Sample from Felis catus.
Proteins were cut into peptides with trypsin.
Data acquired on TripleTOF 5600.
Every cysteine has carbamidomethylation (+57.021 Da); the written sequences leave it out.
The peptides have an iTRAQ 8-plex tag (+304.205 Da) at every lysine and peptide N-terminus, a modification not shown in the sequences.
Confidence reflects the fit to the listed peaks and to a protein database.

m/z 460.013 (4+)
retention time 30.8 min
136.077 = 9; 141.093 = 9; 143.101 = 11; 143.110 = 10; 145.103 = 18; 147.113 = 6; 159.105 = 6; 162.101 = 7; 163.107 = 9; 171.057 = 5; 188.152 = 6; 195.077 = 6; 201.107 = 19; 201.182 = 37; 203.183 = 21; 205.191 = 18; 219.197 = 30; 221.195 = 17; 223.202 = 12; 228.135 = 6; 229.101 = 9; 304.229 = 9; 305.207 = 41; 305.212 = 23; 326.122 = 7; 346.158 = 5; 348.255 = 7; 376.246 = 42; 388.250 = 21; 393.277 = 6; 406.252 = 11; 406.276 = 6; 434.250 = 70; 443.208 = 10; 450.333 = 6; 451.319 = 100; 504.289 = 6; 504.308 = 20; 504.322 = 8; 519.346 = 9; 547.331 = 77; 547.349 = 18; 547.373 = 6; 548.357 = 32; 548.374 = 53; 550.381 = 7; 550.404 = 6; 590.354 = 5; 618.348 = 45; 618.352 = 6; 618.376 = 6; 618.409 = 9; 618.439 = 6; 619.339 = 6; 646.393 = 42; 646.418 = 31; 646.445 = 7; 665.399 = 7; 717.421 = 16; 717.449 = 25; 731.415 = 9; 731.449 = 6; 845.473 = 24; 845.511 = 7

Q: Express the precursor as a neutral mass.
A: Neutral mass: 1836.023 Da; formula: (m/z − 1.00728) × 4.

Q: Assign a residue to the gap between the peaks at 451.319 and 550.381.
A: Peak-to-peak difference 99.062; matches valine (V), residue mass 99.068.

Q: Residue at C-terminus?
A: K = lysine.

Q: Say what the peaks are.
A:
y1 +K: 451.319
y2 +V: 550.381
y10^2+: 731.415
b1 +A: 376.246
b2 +Q: 504.308
b3 +N: 618.352
b4 +L: 731.449
b5 +N: 845.473
a1: 348.255
a3: 590.354
cleaved tag: 305.212

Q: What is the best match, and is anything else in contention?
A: AQNLNPMVDVK, secure

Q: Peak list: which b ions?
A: b1, b2, b3, b4 and b5.

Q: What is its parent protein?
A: SUMO-activating enzyme subunit 1 (SAE1, A0ABI8AEC6), residues 99 to 109.

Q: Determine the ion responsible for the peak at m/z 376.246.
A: That's b1 at m/z 376.246, in other words the first residue (A), charge 1+.